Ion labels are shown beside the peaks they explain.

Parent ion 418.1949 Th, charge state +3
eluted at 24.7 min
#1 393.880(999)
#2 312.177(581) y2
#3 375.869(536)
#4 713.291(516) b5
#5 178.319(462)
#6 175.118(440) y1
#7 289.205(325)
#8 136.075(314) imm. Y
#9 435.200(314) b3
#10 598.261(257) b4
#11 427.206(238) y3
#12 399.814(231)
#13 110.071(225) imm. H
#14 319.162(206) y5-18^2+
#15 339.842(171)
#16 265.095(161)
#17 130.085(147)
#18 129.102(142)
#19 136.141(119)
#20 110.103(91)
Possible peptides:
1. RYDYDLDHR | firm
Chemical formula: C54H77N17O18; Theoretical neutral mass: 1251.5632 Da; Mass error: -0.3 ppm; Intensity explained: 48%; Backbone bonds with an ion: 6 of 8; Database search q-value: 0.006; Order not fixed by the main ion series: R1-D3

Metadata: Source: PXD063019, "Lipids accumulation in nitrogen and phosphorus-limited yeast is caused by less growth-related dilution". Species in the dataset: Yarrowia lipolytica and Rhodotorula toruloides. The sample: strain: IFO0880; material: cells; method: label-free data-dependent acquisition, Orbitrap Fusion Lumos. Protein digestion was performed with trypsin. Method used for fragmentation: HCD.